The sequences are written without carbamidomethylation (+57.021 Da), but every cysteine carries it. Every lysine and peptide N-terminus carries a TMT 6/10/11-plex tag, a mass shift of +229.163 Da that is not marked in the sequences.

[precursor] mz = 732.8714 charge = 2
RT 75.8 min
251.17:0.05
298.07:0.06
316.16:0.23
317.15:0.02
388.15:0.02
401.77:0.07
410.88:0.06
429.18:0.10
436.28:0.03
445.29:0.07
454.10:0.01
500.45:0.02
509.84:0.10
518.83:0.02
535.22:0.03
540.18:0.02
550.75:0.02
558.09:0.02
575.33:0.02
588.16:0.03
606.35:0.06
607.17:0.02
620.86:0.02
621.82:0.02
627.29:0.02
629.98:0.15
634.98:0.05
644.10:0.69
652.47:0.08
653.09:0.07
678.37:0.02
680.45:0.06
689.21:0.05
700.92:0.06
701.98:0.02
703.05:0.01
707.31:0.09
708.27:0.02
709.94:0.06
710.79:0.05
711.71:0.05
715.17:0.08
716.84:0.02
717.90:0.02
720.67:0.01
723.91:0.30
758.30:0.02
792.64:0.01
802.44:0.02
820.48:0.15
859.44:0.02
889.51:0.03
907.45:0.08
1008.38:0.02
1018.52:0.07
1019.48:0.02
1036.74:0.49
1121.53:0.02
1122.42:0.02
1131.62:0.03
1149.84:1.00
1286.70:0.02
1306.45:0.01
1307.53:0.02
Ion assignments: [(316.16, "y2"), (429.18, "y3"), (558.09, "y4"), (758.30, "y6"), (859.44, "y7"), (388.15, "b2"), (535.22, "b3"), (606.35, "b4"), (707.31, "b5"), (820.48, "b6"), (907.45, "b7"), (1036.74, "b8"), (1149.84, "b9"), (1286.70, "b10"), (644.10, "b10^2"), (298.07, "y2-H2O"), (802.44, "b6-H2O"), (889.51, "b7-H2O"), (1018.52, "b8-H2O"), (1131.62, "b9-H2O"), (723.91, "p-H2O^2"), (607.17, "b4 13C"), (708.27, "b5 13C"), (1019.48, "b8-H2O 13C")]
Hits:
1) GTFATLSELHC - 0.99
Formula: C61[13C]4H102N15[15N]O20S
Calculated mass: 1463.7282 Da
Precursor error: +0.1 ppm
Bond coverage: 9 of 10
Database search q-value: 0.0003
Protein's organism: Homo sapiens
Termini: one end was not made by the enzyme
Order not fixed by the main ion series: G1-T2

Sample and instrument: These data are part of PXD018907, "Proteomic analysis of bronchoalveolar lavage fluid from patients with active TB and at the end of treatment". This one is from Homo sapiens. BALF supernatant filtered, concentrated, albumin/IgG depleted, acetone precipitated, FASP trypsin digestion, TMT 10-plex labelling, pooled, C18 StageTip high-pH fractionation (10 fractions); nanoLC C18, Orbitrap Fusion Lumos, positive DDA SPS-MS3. Conditions of this sample: material: bronchoalveolar lavage fluid supernatant; mixed groups: active TB pretreatment and end of treatment in one TMT set; extract: albumin and IgG depleted, C18 StageTip fractionated peptides; fraction: fraction 4. Proteolysis: trypsin. Instrument used: Orbitrap Fusion Lumos. Fragmentation used: CID. MS2 resolution: low (0.5 m/z tolerance).